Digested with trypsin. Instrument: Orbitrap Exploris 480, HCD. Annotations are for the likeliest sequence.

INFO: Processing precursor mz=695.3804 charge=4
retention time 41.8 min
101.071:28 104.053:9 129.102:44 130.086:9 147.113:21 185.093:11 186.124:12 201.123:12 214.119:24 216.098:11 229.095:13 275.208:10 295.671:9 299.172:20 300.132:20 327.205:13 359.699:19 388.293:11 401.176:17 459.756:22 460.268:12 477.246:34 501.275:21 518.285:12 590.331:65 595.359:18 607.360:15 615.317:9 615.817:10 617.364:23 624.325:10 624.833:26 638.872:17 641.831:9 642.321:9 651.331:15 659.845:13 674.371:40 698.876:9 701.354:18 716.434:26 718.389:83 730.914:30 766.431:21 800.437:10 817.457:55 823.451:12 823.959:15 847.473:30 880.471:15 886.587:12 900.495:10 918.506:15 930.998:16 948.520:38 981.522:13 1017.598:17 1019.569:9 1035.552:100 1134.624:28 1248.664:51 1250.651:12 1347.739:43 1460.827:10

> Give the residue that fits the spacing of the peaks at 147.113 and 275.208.
The two peaks differ by 128.095; this matches lysine (K), residue mass 128.095.

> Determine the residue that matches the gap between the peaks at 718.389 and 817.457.
Spacing 99.068 -> valine (V), residue mass 99.068.

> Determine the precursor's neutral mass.
2777.492 Da. Working: subtract the proton mass 1.00728 from the m/z, then multiply by 4.

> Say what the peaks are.
147.113 [y1 +K], 275.208 [y2 +K], 388.293 [y3 +L], 617.364 [y5 +ND], 716.434 [y6 +V], 847.473 [y7 +M], 948.520 [y8 +T], 1035.552 [y9 +S], 518.285 [y9^2], 1134.624 [y10 +V], 1248.664 [y11 +N], 624.833 [y11^2], 1347.739 [y12 +V], 674.371 [y12^2], 1460.827 [y13 +I], 730.914 [y13^2], 766.431 [y14^2 +A], 823.451 [y15^2 +N], 880.471 [y16^2 +N], 930.998 [y17^2 +T], 981.522 [y18^2 +T], 477.246 [b4], 590.331 [b5 +L], 295.671 [b5^2], 718.389 [b6 +Q], 359.699 [b6^2], 817.457 [b7 +V], 918.506 [b8 +T], 459.756 [b8^2], 624.325 [b11^2 +TNN], 659.845 [b12^2 +A], 129.102 [y1-H2O], 130.086 [y1-NH3], 800.437 [b7-NH3], 900.495 [b8-H2O], 501.275 [b9-H2O^2], 615.317 [b11-H2O^2], 615.817 [b11-NH3^2], 651.331 [b12-NH3^2], 186.124 [internal VN-CO], 201.123 [internal VT], 214.119 [internal VN], 216.098 [internal TN], 229.095 [internal NN], 299.172 [internal NAL], 300.132 [internal NNA], 327.205 [internal IVN], 401.176 [internal TNNA], 101.071 [immonium Q], 104.053 [immonium M], 823.959 [y15^2 iso1]

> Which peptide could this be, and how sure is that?
KYNALQVTTNNAIVNVSTMVNDLKK, confident